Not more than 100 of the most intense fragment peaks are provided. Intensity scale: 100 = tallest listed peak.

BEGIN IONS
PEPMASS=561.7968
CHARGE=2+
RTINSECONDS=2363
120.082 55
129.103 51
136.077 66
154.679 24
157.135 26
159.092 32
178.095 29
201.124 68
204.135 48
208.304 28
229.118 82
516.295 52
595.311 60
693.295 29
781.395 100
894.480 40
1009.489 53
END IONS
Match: IDIWDYLGK 0.99
Modifications: none | Share of listed intensity explained: 71% | Bond coverage: 5 of 8 | Residues whose order the peaks leave open: D5-L7, G8-K9
Peak annotations:
| m/z | ion |
|---|---|
| 129.103 | y1-H2O |
| 136.077 | imm(Y) |
| 159.092 | imm(W) |
| 201.124 | a2 |
| 204.135 | y2 |
| 229.118 | b2 |
| 595.311 | y5 |
| 781.395 | y6 |
| 894.480 | y7 |
| 1009.489 | y8 |

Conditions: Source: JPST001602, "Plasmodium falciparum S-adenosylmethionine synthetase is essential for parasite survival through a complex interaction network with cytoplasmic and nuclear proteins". Biotin labelling (50 µM); streptavidin bead enrichment; SP3 tryptic digestion; nanoLC on HSS-T3 C18 with a 40-min gradient; Orbitrap Exploris 480 positive-mode DDA Top10; label-free quantification in MaxQuant; three technical replicates. The digesting enzyme was trypsin. Fragmentation by HCD.